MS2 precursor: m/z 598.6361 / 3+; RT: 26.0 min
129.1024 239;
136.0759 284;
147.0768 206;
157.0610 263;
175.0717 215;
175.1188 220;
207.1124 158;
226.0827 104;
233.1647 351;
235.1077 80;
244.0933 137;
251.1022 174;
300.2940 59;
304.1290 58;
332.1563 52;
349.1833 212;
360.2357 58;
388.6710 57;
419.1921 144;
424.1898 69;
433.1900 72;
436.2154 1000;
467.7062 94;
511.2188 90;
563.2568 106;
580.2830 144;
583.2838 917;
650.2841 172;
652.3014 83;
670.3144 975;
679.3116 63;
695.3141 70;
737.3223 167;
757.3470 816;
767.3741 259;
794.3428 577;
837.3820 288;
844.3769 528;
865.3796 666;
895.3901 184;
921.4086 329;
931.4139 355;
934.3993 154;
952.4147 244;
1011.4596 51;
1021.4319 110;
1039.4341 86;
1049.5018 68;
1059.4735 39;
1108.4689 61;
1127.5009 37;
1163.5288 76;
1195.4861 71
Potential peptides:
1) IFGANKNKPEDYQGGR 90%
Mods: none
Calculated mass: 1792.8856 Da
Error: +0.5 ppm
Share of listed intensity explained: 15%
Backbone bonds with an ion: 6 of 15
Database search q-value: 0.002
Protein's organism: Mus musculus
Precursor neutral mass: 1792.886 Da
Assigned peaks:
136.08: immonium Y
175.12: y1
233.16: a2
563.26: y5-17
580.28: y5
695.31: y6
767.37: y14^2+
921.41: y8
1049.50: y9

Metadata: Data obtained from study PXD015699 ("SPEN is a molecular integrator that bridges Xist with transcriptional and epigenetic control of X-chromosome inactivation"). The analysed material came from Mus musculus. The sample: material: nuclear extract; extract: GFP-trap immunoprecipitate. Digestion of the proteins employed trypsin. Spectra were acquired by HCD fragmentation; the instrument was Q Exactive HF-X.